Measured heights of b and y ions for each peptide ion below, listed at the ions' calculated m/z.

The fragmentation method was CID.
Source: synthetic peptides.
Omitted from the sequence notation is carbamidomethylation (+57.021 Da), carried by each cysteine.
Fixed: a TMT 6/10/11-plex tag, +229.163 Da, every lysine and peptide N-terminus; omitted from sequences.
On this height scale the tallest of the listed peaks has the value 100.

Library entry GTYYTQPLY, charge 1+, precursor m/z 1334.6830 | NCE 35
[388.24,1.0] [b2]
[551.30,9.0] [b3]
[714.37,17.0] [b4]
[815.41,20.0] [b5]
[943.47,100.0] [b6]
[1040.53,5.0] [b7]
[1153.61,31.0] [b8]

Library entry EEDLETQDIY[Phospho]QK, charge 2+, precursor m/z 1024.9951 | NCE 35
[359.21,5.0] [b1]
[376.28,8.0] [y1]
[488.26,8.0] [b2]
[504.33,5.0] [y2]
[602.79,3.0] [y7++]
[603.28,47.0] [b3]
[667.32,3.0] [y8++]
[716.37,10.0] [b4]
[747.36,13.0] [y3]
[781.37,2.0] [y10++]
[845.41,25.0] [b5]
[860.45,30.0] [y4]
[946.46,12.0] [b6]
[975.47,100.0] [y5]
[1074.52,9.0] [b7]
[1189.54,35.0] [b8]
[1204.58,18.0] [y7]
[1302.63,11.0] [b9]
[1333.62,2.0] [y8]
[1446.71,25.0] [y9]
[1545.66,3.0] [b10]
[1561.73,4.0] [y10]
[1673.71,6.0] [b11]
[1690.78,1.0] [y11]

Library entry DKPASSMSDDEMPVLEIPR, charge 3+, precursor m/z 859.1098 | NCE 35
[272.17,3.0] [y2]
[345.20,21.0] [b1]
[351.73,4.0] [b2++]
[385.26,13.0] [y3]
[400.26,1.0] [b3++]
[412.26,1.0] [y7++]
[435.78,4.0] [b4++]
[479.29,6.0] [b5++]
[514.30,10.0] [y4]
[522.81,11.0] [b6++]
[588.33,13.0] [b7++]
[627.38,12.0] [y5]
[631.84,12.0] [b8++]
[689.36,62.0] [b9++]
[702.46,7.0] [b2]
[726.45,6.0] [y6]
[746.87,100.0] [b10++]
[799.51,2.0] [b3]
[809.88,1.0] [y14++]
[811.39,85.0] [b11++]
[823.50,80.0] [y7]
[870.54,2.0] [b4]
[876.91,47.0] [b12++]
[925.44,5.0] [b13++]
[937.44,1.0] [y17++]
[954.54,21.0] [y8]
[957.58,2.0] [b5]
[974.97,21.0] [b14++]
[1031.52,10.0] [b15++]
[1044.61,2.0] [b6]
[1083.59,25.0] [y9]
[1096.04,30.0] [b16++]
[1116.07,31.0] [y18++]
[1152.58,3.0] [b17++]
[1175.65,2.0] [b7]
[1198.61,21.0] [y10]
[1201.11,6.0] [b18++]
[1313.64,7.0] [y11]
[1377.71,1.0] [b9]
[1400.67,8.0] [y12]
[1492.74,1.0] [b10]
[1531.71,2.0] [y13]
[1618.75,1.0] [y14]
[1621.78,1.0] [b11]
[1752.82,3.0] [b12]
[1873.87,2.0] [y17]

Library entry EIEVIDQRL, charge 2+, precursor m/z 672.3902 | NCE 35
[359.21,4.0] [b1]
[416.26,77.0] [y3]
[472.30,3.0] [b2]
[531.29,1.0] [y4]
[601.34,10.0] [b3]
[606.84,8.0] [b8++]
[644.37,2.0] [y5]
[700.41,8.0] [b4]
[743.44,4.0] [y6]
[813.49,7.0] [b5]
[872.48,3.0] [y7]
[928.52,100.0] [b6]
[985.57,3.0] [y8]
[1056.58,1.0] [b7]

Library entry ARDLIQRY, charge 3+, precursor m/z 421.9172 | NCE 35
[229.16,15.4] [b2++]
[286.67,100.0] [b3++]
[301.21,7.7] [b1]
[343.21,23.1] [b4++]
[399.76,30.8] [b5++]
[463.78,30.8] [b6++]
[466.24,46.1] [y3]
[579.32,30.8] [y4]
[692.41,30.8] [y5]

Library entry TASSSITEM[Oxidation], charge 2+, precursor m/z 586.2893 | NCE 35
[166.05,5.0] [y1]
[295.10,16.0] [y2]
[331.22,4.0] [b1]
[396.14,58.0] [y3]
[402.26,3.0] [b2]
[489.29,11.0] [b3]
[509.23,7.0] [y4]
[576.32,15.0] [b4]
[596.26,2.0] [y5]
[663.35,7.0] [b5]
[683.29,3.0] [y6]
[770.32,2.0] [y7]
[776.44,100.0] [b6]
[841.36,7.0] [y8]
[877.48,52.0] [b7]
[1006.53,91.0] [b8]

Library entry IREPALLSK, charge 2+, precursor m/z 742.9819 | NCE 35
[343.25,12.0] [b1]
[376.28,36.0] [y1]
[398.75,1.0] [b5++]
[455.29,3.0] [b6++]
[463.31,39.0] [y2]
[499.36,42.0] [b2]
[511.83,3.0] [b7++]
[555.35,4.0] [b8++]
[571.86,7.0] [y8++]
[576.39,26.0] [y3]
[628.40,49.0] [b3]
[689.48,17.0] [y4]
[725.45,24.0] [b4]
[760.51,6.0] [y5]
[796.49,8.0] [b5]
[857.57,100.0] [y6]
[909.57,18.0] [b6]
[986.61,43.0] [y7]
[1022.66,34.0] [b7]
[1109.69,21.0] [b8]
[1142.71,12.0] [y8]

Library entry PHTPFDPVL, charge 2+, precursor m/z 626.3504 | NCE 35
[328.22,20.0] [y3]
[443.25,4.0] [y4]
[462.74,30.0] [b6++]
[463.24,2.0] [y8++]
[464.28,5.0] [b2]
[511.27,21.0] [b7++]
[560.80,100.0] [b8++]
[565.33,15.0] [b3]
[590.32,2.0] [y5]
[687.37,12.0] [y6]
[788.42,3.0] [y7]
[809.45,6.0] [b5]
[924.48,53.0] [b6]
[925.48,30.0] [y8]

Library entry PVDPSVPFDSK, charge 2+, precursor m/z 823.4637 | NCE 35
[376.28,5.0] [y1]
[426.29,6.0] [b2]
[463.31,34.0] [y2]
[541.32,100.0] [b3]
[578.33,4.0] [y3]
[725.40,6.0] [y4]
[921.52,3.0] [y6]
[1008.56,1.0] [y7]
[1068.59,1.0] [b8]
[1105.61,95.0] [y8]
[1183.62,22.0] [b9]
[1220.64,5.0] [y9]
[1270.65,2.0] [b10]

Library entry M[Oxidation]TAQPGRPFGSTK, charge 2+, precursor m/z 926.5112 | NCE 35
[376.28,16.7] [y1]
[377.21,16.7] [b1]
[477.32,12.5] [y2]
[478.25,8.3] [b2]
[542.79,4.2] [b8++]
[549.29,10.4] [b3]
[564.36,4.2] [y3]
[588.34,8.3] [y9++]
[616.33,6.2] [b9++]
[621.38,20.8] [y4]
[644.84,4.2] [b10++]
[652.37,20.8] [y10++]
[677.35,37.5] [b4]
[687.89,14.6] [y11++]
[688.35,18.8] [b11++]
[738.88,29.2] [b12++]
[768.45,8.3] [y5]
[831.42,6.2] [b6]
[865.50,70.8] [y6]
[987.52,18.8] [b7]
[1021.60,8.3] [y7]
[1078.62,4.2] [y8]
[1175.67,100.0] [y9]
[1231.65,2.1] [b9]
[1303.73,14.6] [y10]
[1374.77,16.7] [y11]
[1375.70,16.7] [b11]
[1475.82,10.4] [y12]
[1476.75,22.9] [b12]

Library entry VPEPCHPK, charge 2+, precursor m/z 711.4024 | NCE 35
[329.24,60.0] [b1]
[376.28,7.0] [y1]
[426.29,1.0] [b2]
[434.24,18.0] [y5++]
[473.33,83.0] [y2]
[475.24,4.0] [b6++]
[547.29,44.0] [y7++]
[555.33,31.0] [b3]
[610.39,6.0] [y3]
[652.39,1.0] [b4]
[770.42,1.0] [y4]
[812.42,5.0] [b5]
[867.47,39.0] [y5]
[949.48,30.0] [b6]
[1093.57,100.0] [y7]

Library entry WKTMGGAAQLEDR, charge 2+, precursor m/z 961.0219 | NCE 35
[290.15,10.9] [y2]
[416.25,9.1] [b1]
[419.19,5.5] [y3]
[532.27,9.1] [y4]
[560.32,5.5] [b6++]
[595.84,12.7] [b7++]
[631.36,25.5] [b8++]
[660.33,7.3] [y5]
[695.39,74.6] [b9++]
[731.37,16.4] [y6]
[751.93,21.8] [b10++]
[753.40,29.1] [y12++]
[773.51,40.0] [b2]
[802.41,18.2] [y7]
[816.45,30.9] [b11++]
[859.43,18.2] [y8]
[873.97,85.4] [b12++]
[874.56,74.6] [b3]
[916.45,41.8] [y9]
[1005.60,18.2] [b4]
[1047.49,21.8] [y10]
[1062.62,12.7] [b5]
[1119.64,9.1] [b6]
[1148.54,43.6] [y11]
[1190.68,20.0] [b7]
[1261.71,12.7] [b8]
[1389.77,10.9] [b9]
[1502.86,10.9] [b10]
[1505.79,18.2] [y12]
[1631.90,30.9] [b11]
[1746.92,100.0] [b12]